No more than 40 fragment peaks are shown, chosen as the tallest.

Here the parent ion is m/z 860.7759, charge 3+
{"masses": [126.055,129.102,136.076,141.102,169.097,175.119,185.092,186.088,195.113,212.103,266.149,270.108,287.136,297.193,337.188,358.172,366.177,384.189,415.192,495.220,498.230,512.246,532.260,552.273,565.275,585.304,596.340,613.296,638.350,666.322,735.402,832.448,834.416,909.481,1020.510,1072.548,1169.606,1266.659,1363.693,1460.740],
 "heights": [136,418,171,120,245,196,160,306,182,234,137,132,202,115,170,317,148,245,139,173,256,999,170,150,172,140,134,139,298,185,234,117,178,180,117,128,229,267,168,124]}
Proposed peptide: NATPAPAPSAQNPPPPPVESKPSVTE
Conf.: probable, 90%
Molecular formula: C113H178N30O39
Bonds covered: 10 of 25
Observed mass: 2579.306 Da
Cleavage: one end was not made by the enzyme
Order not shown by the fragments: N1-A2, A5-P6, A7-N12, P17-K21, P22-E26
Fragment ions: 186.088 (b2), 266.149 (internal PAP), 270.108 (b3-NH3), 287.136 (b3), 337.188 (internal PAPA), 366.177 (b4-H2O), 384.189 (b4), 498.230 (internal PSAQN), 532.260 (y5), 552.273 (b6), 585.304 (y11^2), 638.350 (internal PPVESK), 1072.548 (y10), 1169.606 (y11), 1266.659 (y12), 1363.693 (y13), 1460.740 (y14)

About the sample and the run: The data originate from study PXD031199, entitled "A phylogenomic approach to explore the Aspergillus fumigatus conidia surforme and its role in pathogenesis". Experimental condition: material: conidial surface peptides (trypsin shaving); medium: potato dextrose agar. The protease used was trypsin. Spectra were acquired on Q Exactive HF.